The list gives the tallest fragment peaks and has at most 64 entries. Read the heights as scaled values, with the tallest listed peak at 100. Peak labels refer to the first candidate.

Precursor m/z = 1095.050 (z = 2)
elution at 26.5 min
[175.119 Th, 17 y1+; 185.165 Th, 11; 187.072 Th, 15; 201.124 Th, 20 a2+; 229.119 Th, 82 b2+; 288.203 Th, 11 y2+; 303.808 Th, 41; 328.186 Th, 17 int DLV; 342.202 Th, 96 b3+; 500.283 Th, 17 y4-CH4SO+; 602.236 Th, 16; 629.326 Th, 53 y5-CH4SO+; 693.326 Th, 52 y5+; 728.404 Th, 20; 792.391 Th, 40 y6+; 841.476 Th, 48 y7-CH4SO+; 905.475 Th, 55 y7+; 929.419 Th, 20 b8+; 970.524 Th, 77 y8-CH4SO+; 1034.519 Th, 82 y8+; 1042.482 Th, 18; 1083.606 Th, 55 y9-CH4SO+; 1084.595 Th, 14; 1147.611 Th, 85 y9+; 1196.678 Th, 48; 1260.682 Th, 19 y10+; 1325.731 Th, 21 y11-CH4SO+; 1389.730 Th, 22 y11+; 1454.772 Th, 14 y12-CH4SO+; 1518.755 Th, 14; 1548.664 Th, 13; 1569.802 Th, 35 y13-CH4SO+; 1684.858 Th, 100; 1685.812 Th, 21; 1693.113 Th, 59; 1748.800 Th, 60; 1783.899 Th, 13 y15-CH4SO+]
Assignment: IDLVDDEELLELVEM(ox)EIR
Certainty: 0.99
Other contenders: none close
Elemental formula: C94H157N21O36S; Calculated monoisotopic mass: 2188.0821 Da; Matched intensity: 68%; Bond coverage: 11 of 17

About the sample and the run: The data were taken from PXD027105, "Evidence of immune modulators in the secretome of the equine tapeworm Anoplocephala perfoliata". Sample conditions: organism: Anoplocephala perfoliata; material: excretory-secretory products (culture supernatant of adult worms); medium: supplemented DMEM; time: 5 h in vitro maintenance. Proteolysis was carried out with trypsin. Spectra were acquired on Q Exactive HF.